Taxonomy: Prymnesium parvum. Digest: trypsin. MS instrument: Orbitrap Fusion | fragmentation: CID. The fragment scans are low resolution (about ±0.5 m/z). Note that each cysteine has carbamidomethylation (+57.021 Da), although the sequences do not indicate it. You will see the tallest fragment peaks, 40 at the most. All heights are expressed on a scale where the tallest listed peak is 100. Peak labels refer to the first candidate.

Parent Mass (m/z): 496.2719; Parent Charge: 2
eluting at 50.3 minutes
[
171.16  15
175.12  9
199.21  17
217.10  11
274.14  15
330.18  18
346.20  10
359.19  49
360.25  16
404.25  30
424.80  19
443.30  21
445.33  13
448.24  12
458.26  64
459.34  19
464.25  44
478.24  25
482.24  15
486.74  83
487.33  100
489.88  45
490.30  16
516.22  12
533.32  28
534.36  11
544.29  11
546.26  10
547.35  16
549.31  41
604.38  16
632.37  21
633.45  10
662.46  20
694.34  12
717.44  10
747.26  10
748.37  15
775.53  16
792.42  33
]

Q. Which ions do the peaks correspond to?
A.
175.12  y1
199.21  b2-H2O
217.10  b2
330.18  b3
443.30  b4
448.24  y4
487.33  prec-H2O 2+
544.29  b5
549.31  y5
662.46  y6
775.53  y7

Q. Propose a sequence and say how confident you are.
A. TDLLTTATR (0.99)

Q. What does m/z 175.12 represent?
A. The peak at m/z 175.12 is y1: the last residue (R), charge 1+.